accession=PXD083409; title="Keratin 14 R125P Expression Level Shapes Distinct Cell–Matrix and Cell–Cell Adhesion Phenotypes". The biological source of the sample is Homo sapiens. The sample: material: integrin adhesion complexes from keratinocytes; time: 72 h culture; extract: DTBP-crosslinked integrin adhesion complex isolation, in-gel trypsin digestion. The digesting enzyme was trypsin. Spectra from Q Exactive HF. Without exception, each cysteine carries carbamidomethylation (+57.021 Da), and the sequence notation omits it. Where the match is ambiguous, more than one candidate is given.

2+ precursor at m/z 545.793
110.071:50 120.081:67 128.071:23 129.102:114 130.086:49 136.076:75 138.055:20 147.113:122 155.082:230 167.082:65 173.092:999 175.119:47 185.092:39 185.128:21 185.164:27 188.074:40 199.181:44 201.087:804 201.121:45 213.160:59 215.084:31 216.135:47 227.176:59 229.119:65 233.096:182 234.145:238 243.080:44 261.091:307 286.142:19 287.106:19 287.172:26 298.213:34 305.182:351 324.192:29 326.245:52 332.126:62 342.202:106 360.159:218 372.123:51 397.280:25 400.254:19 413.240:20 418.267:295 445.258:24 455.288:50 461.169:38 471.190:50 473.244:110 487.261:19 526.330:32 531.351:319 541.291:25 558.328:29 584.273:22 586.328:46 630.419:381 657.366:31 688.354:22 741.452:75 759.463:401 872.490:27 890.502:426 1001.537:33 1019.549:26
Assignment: AEMEVLLASK (prob. 99%)
PTMs: none
Elemental formula: C47H83N11O16S
Explained intensity: 85%
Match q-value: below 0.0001
Organism: Homo sapiens
Measured neutral mass: 1089.571 Da
Residues the ladder does not order: none
Marked peaks: y1-H2O 129.102 | y1-NH3 130.086 | y1 147.113 | a2 173.092 | LA internal 185.128 | VL-CO internal 185.164 | LL-CO internal 199.181 | b2 201.087 | VL internal 213.160 | y2-H2O 216.135 | LL internal 227.176 | EV internal 229.119 | EM-CO internal 233.096 | y2 234.145 | EM-H2O internal 243.080 | EM internal 261.091 | y3-H2O 287.172 | LLA internal 298.213 | y3 305.182 | EVL-H2O internal 324.192 | VLL internal 326.245 | b3 332.126 | EVL internal 342.202 | MEV internal 360.159 | VLLA internal 397.280 | y4-H2O 400.254 | y4 418.267 | EVLL internal 455.288 | b4 461.169 | MEVL internal 473.244 | y5 531.351 | y6 630.419 | y7-H2O 741.452 | y7 759.463 | y8-H2O 872.490 | y8 890.502 | y9-H2O 1001.537 | y9 1019.549